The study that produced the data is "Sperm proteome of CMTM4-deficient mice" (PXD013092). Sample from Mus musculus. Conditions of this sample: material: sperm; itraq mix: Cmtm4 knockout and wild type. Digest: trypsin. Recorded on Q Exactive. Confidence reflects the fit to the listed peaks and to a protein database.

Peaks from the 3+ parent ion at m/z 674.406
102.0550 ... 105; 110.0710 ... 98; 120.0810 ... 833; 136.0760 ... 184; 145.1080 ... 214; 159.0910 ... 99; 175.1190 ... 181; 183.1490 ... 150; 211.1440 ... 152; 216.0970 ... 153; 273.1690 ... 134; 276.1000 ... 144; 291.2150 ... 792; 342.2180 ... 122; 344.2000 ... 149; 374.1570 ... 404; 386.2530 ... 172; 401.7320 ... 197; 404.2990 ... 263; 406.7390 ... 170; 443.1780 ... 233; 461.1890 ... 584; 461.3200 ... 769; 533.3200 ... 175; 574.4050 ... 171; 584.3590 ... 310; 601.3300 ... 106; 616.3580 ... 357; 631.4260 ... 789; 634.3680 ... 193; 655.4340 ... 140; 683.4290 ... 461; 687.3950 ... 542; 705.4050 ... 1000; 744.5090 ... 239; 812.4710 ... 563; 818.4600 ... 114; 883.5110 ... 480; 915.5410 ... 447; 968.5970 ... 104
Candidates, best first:
* (itraq4)-QIFTAPIFSQLGIGIK(itraq4) [99%]
Modifications: an iTRAQ 4-plex tag on the N-terminus and an iTRAQ 4-plex tag on K16
Monoisotopic mass: 2020.1965 Da
Explained intensity: 60%
Cleavages seen: 12 of 15
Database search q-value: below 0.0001
From protein: Cation channel sperm-associated targeting subunit tau (C2cd6, A0A5F8MPU3)
Protein positions: 1338-1353
Observed mass: 2020.196 Da
Order not fixed by the main ion series: P6-I7, F8-Q10
Peaks accounted for:
m/z 120.08: imm(F)
m/z 145.11: intact tag
m/z 183.15: internal PI-CO
m/z 211.14: internal PI
m/z 216.10: internal SQ
m/z 273.17: b1+
m/z 291.22: y1+
m/z 386.25: b2+
m/z 404.30: y2+
m/z 461.32: y3+
m/z 533.32: b3+
m/z 574.41: y4+
m/z 616.36: b4-H2O+
m/z 631.43: y5+
m/z 634.37: b4+
m/z 687.40: b5-H2O+
m/z 705.41: b5+
m/z 744.51: y6+
m/z 915.54: b7+